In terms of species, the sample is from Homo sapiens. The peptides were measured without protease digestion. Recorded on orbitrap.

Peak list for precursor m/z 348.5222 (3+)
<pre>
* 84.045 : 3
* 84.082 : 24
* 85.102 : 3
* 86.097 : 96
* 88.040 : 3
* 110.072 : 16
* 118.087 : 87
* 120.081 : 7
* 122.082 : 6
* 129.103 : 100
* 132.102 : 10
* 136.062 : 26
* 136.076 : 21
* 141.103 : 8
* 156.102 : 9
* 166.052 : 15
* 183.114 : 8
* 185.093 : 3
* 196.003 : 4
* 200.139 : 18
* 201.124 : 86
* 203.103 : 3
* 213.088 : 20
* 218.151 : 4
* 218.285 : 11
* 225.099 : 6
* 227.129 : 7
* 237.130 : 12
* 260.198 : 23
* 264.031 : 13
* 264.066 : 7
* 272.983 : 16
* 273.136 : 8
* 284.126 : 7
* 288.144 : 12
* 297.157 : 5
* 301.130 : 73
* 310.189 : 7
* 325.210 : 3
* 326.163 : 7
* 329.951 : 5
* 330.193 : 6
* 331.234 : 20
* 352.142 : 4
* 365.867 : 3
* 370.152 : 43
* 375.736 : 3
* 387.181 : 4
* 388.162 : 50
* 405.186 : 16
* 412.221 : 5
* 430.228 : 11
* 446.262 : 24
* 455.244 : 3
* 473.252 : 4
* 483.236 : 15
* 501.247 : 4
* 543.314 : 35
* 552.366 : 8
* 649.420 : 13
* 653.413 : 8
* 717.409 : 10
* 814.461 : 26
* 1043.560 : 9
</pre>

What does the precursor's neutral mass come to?
(m/z − 1.00728) × 3 = 1042.545 Da.

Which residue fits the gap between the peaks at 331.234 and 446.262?
A residue mass of 115.027, that of aspartate (D), matches the observed gap of 115.028.

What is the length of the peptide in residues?
Number of residues: 9.

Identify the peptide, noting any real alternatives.
1. YHSIPDAKL 99%

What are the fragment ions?
86.097 = Imm-L/I; 301.130 = b2; 388.162 = b3; 370.152 = b3-H2O; 543.314 = y5; 446.262 = y4; 84.082 = Imm-K-NH3; 260.198 = y2; 136.076 = Imm-Y; 331.234 = y3; 110.072 = Imm-H; 483.236 = b4-H2O; 132.102 = y1; 1043.560 = precursor; 273.136 = a2; 284.126 = internal PDA; 412.221 = internal PDAK; 501.247 = b4; 473.252 = a4; 88.040 = Imm-D

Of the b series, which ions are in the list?
b2, b3 and b4.

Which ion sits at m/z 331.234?
Peak at m/z 331.234, assigned y3: the last 3 residues (AKL), charge 1+.

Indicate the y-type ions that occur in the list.
y1, y2, y3, y4 and y5.

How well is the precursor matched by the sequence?
The theoretical value, m/z 348.5222, yields a relative error of 0.0 ppm.